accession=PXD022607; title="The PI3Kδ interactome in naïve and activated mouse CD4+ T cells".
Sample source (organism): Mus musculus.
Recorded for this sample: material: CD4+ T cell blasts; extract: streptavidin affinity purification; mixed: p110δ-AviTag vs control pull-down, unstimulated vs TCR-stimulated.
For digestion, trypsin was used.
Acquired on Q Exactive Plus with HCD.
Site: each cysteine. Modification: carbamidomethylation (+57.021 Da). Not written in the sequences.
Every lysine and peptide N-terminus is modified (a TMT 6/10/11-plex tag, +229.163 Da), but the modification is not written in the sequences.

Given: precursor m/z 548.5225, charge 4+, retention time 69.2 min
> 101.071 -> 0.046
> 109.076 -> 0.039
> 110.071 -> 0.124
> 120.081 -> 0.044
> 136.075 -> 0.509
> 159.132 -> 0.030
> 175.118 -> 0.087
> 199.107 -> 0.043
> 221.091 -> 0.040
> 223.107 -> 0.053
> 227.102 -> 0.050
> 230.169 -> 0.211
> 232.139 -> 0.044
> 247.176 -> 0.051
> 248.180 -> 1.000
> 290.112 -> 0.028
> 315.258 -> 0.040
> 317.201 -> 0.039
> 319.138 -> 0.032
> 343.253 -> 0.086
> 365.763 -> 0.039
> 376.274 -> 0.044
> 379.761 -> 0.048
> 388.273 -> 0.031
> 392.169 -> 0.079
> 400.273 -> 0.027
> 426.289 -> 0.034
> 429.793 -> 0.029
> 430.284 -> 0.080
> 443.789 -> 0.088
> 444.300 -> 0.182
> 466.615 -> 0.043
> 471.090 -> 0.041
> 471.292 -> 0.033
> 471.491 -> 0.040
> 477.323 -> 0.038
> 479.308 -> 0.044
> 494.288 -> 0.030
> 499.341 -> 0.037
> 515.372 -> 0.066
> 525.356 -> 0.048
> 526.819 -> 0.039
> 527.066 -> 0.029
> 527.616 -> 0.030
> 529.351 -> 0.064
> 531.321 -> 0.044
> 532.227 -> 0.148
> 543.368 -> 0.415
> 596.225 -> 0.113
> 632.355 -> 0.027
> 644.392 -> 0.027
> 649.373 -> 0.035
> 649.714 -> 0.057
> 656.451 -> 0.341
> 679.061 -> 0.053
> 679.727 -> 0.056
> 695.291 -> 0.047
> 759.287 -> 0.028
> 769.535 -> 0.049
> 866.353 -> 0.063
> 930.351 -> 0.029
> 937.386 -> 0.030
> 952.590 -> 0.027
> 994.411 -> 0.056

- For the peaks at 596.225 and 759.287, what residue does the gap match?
  The distance between the peaks is 163.062, which fits the residue mass of tyrosine (Y), 163.063.

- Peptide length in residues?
  19 residues long.

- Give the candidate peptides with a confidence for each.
  ITVIIGGSYGAGNYGM(+15.99)CGR (high, 99%)

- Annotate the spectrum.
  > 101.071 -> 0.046 unknown
> 109.076 -> 0.039 unknown
> 110.071 -> 0.124 unknown
> 120.081 -> 0.044 unknown
> 136.075 -> 0.509 immonium Y
> 159.132 -> 0.030 unknown
> 175.118 -> 0.087 y1
> 199.107 -> 0.043 unknown
> 221.091 -> 0.040 unknown
> 223.107 -> 0.053 unknown
> 227.102 -> 0.050 unknown
> 230.169 -> 0.211 intact tag
> 232.139 -> 0.044 y2
> 247.176 -> 0.051 unknown
> 248.180 -> 1.000 unknown
> 290.112 -> 0.028 unknown
> 315.258 -> 0.040 a1
> 317.201 -> 0.039 unknown
> 319.138 -> 0.032 unknown
> 343.253 -> 0.086 b1
> 365.763 -> 0.039 unknown
> 376.274 -> 0.044 unknown
> 379.761 -> 0.048 unknown
> 388.273 -> 0.031 unknown
> 392.169 -> 0.079 y3
> 400.273 -> 0.027 unknown
> 426.289 -> 0.034 b2-18
> 429.793 -> 0.029 unknown
> 430.284 -> 0.080 unknown
> 443.789 -> 0.088 unknown
> 444.300 -> 0.182 b2
> 466.615 -> 0.043 unknown
> 471.090 -> 0.041 unknown
> 471.292 -> 0.033 unknown
> 471.491 -> 0.040 unknown
> 477.323 -> 0.038 unknown
> 479.308 -> 0.044 unknown
> 494.288 -> 0.030 unknown
> 499.341 -> 0.037 unknown
> 515.372 -> 0.066 a3
> 525.356 -> 0.048 b3-18
> 526.819 -> 0.039 unknown
> 527.066 -> 0.029 unknown
> 527.616 -> 0.030 unknown
> 529.351 -> 0.064 unknown
> 531.321 -> 0.044 unknown
> 532.227 -> 0.148 y5-64
> 543.368 -> 0.415 b3
> 596.225 -> 0.113 y5
> 632.355 -> 0.027 unknown
> 644.392 -> 0.027 unknown
> 649.373 -> 0.035 unknown
> 649.714 -> 0.057 unknown
> 656.451 -> 0.341 b4
> 679.061 -> 0.053 unknown
> 679.727 -> 0.056 unknown
> 695.291 -> 0.047 y6-64
> 759.287 -> 0.028 y6
> 769.535 -> 0.049 b5
> 866.353 -> 0.063 y8-64
> 930.351 -> 0.029 y8
> 937.386 -> 0.030 y9-64
> 952.590 -> 0.027 b8-18
> 994.411 -> 0.056 y10-64

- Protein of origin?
  Methylcrotonoyl-CoA carboxylase beta chain, mitochondrial (Mccc2, Q3ULD5), residues 437 to 455.

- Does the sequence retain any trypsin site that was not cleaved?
  No, none.

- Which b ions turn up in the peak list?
  b1, b2, b3, b4 and b5.